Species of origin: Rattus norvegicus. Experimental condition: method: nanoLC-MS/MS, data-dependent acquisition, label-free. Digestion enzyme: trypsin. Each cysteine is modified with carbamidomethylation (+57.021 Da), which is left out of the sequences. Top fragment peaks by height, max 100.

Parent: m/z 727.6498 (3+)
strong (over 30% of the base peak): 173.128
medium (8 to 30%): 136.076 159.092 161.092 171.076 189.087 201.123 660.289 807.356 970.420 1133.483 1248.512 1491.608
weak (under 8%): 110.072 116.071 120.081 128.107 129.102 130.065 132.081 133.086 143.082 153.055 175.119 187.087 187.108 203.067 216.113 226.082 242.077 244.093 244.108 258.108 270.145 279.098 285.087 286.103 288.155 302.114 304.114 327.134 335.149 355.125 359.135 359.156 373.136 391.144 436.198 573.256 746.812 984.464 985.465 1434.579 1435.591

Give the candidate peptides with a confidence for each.
SLSTSDVGWDYYFSHTCR, probability 0.99

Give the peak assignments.
175.119 -> y1 | 335.149 -> y2 | 436.198 -> y3 | 573.256 -> y4 | 660.289 -> y5 | 807.356 -> y6 | 970.420 -> y7 | 1133.483 -> y8 | 1248.512 -> y9 | 1434.579 -> y10 | 1491.608 -> y11 | 201.123 -> b2 | 288.155 -> b3 | 270.145 -> b3-H2O | 173.128 -> a2 | 161.092 -> internal ST-CO | 171.076 -> internal ST-H2O | 189.087 -> internal ST | 203.067 -> internal SD | 216.113 -> internal GW-CO | 244.108 -> internal GW | 279.098 -> internal DY | 286.103 -> internal TSD-H2O | 302.114 -> internal WD | 304.114 -> internal TSD | 327.134 -> internal YY | 359.135 -> internal GWD | 359.156 -> internal SDVG | 391.144 -> internal STSD | 110.072 -> H immonium | 120.081 -> F immonium | 136.076 -> Y immonium | 159.092 -> W immonium | 1435.591 -> y10 M+1

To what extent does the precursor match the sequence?
The m/z should be 727.6496 in theory, so the error is +0.3 ppm.